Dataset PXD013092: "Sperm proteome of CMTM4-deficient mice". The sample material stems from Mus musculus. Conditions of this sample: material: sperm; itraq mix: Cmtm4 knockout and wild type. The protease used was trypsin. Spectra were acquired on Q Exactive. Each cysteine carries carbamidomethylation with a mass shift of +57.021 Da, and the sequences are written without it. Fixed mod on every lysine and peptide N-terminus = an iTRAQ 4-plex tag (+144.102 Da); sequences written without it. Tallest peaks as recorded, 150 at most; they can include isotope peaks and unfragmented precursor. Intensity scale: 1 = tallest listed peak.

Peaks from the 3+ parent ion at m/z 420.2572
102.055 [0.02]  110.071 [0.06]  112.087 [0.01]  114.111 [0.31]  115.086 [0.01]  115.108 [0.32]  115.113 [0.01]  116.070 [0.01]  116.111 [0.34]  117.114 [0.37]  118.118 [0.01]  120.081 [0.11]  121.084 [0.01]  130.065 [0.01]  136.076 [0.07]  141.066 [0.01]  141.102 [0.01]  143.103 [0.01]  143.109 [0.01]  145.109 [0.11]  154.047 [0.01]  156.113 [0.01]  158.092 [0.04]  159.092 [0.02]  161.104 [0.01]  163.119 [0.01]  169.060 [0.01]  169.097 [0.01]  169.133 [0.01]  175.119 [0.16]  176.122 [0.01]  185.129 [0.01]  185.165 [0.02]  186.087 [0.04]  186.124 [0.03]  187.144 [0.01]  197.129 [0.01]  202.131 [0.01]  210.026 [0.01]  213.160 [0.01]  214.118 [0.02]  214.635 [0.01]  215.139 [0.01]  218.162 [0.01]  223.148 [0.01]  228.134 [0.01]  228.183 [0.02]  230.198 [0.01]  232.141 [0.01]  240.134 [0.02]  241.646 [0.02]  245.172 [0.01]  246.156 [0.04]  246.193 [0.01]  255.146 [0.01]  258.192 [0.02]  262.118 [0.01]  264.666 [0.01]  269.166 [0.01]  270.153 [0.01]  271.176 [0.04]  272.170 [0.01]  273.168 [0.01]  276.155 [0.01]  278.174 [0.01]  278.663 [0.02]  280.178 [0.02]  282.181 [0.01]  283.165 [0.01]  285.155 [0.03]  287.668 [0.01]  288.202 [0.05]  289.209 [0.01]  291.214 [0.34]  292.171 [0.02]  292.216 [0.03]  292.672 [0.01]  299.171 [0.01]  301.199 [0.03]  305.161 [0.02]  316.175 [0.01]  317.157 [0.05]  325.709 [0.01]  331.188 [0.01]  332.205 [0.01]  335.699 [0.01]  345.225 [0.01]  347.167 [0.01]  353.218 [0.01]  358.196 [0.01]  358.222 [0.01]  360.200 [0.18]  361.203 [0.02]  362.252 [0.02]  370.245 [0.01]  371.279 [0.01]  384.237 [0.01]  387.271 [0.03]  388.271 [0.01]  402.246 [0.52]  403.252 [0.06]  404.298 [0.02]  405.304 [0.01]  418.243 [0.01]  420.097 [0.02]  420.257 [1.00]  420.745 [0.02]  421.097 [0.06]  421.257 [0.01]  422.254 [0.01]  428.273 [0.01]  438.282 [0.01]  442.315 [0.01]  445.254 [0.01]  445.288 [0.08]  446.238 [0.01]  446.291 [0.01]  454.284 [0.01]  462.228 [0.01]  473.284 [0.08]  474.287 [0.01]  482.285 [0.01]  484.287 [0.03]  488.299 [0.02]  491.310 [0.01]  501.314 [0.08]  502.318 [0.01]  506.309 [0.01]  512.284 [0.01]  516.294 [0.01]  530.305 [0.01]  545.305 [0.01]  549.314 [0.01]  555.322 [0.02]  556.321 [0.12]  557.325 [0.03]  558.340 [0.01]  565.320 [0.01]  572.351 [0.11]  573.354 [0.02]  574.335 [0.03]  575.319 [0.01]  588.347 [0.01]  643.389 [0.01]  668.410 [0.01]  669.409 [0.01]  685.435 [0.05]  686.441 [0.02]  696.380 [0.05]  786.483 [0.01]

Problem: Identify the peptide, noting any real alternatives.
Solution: TNITLANVIR
Certainty: very high, 99%

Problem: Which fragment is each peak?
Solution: 112.09 -> immonium R-17, 114.11 -> reporter, 115.11 -> reporter, 115.11 -> reporter, 116.11 -> reporter, 117.11 -> reporter, 118.12 -> reporter 13C, 145.11 -> cleaved tag, 158.09 -> y1-17, 175.12 -> y1, 176.12 -> y1 13C, 218.16 -> a1, 246.16 -> b1, 271.18 -> y2-17, 285.16 -> ANV internal, 288.20 -> y2, 299.17 -> LAN internal, 332.21 -> a2, 360.20 -> b2, 361.20 -> b2 13C, 370.25 -> y3-17, 387.27 -> y3, 388.27 -> y3 13C, 420.26 -> parent(3+), 445.29 -> a3, 446.29 -> a3 13C, 473.28 -> b3, 474.29 -> b3 13C, 484.29 -> y4-17, 501.31 -> y4, 502.32 -> y4 13C, 555.32 -> y5-17, 556.32 -> b4-18, 557.33 -> b4-18 13C, 572.35 -> y5, 573.35 -> y5 13C, 574.34 -> b4, 668.41 -> y6-17, 669.41 -> b5-18, 685.44 -> y6, 686.44 -> y6 13C, 786.48 -> y7

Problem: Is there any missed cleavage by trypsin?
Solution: There are none.

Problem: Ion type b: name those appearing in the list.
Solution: b1, b2, b3 and b4.